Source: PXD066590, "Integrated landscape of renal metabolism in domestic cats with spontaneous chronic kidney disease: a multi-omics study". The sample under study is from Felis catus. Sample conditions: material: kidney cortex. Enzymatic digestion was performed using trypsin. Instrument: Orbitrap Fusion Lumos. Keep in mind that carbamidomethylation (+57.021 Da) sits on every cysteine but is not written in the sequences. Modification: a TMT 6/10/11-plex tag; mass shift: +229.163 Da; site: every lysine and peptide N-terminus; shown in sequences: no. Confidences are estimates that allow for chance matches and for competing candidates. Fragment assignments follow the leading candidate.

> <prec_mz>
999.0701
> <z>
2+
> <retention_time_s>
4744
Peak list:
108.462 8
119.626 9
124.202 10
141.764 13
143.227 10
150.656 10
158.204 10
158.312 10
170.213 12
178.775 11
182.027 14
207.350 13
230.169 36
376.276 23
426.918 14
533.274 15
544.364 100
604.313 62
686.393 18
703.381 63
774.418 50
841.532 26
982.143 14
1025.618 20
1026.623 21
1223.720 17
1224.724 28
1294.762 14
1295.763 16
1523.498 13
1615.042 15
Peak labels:
| m/z | ion |
|---|---|
| 376.276 | y1 +K |
| 544.364 | y3 +PA |
| 841.532 | y6 +PSL |
| 1025.618 | y8 +PS |
| 1223.720 | y10 +PT |
| 1294.762 | y11 +A |
| 533.274 | b3 +DST |
| 604.313 | b4 +A |
| 703.381 | b5 +V |
| 774.418 | b6 +A |
| 230.169 | cleaved tag |
| 1026.623 | y8 13C |
| 1295.763 | y11 13C |
Rank 1: DSTAVAPTPSPSLPAK, confident
Modified residues: only the fixed ones
Elemental formula: C83[13C]8H151N19[15N]2O28
Precursor mass error: +0.5 ppm
Bonds covered: 8 of 15
From protein: EGF-like domain-containing protein (LRP2, A0ABI8A380)
Residues: 4605-4620
Organism: Felis catus